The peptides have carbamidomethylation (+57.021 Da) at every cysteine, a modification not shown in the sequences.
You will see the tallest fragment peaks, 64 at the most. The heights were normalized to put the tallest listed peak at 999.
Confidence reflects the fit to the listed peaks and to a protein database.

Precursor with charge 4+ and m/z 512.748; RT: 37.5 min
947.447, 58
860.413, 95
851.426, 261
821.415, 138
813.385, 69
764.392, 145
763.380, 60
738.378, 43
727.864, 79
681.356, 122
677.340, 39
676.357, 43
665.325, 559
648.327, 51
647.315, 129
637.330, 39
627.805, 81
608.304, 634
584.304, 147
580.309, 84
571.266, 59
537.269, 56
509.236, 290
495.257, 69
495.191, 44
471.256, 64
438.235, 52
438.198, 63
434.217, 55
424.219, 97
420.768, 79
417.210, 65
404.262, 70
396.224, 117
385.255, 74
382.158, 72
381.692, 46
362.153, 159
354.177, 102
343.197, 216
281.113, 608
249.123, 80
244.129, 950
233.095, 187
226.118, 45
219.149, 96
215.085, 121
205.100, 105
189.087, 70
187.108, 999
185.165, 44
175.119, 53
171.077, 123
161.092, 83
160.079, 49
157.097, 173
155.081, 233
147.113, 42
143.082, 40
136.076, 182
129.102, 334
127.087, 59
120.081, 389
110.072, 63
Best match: TSGNYATVIGHSPDEN(deam)KTR
Estimated probability: 0.85
Also possible: something else, 0.15
Explained intensity: 12%; Bond coverage: 11 of 18; Source protein: 60s ribosomal protein l2 l8 (A0A0F7SJP3); Precursor neutral mass: 2046.963 Da
Ions assigned: 110.072 = H immonium | 136.076 = Y immonium | 161.092 = a2 | 171.077 = b2-H2O | 175.119 = y1 | 189.087 = b2 | 404.262 = y3 | 571.266 = y10++ | 627.805 = y11++ | 648.327 = y5 | 677.340 = y12++ | 727.864 = y13++ | 763.380 = y14++ | 860.413 = y7 | 947.447 = y8

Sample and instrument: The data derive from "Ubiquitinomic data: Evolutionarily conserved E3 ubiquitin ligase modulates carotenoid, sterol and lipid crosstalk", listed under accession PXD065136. In terms of species, the sample is from Phaffia rhodozyma. Sample details: strain: CBS 6938; genotype: wild type; material: cells; time: 12 h culture; extract: K-ε-GG ubiquitin remnant peptide enrichment. The proteins underwent trypsin digestion. The spectra come from Q Exactive HF-X, and fragmentation was by HCD.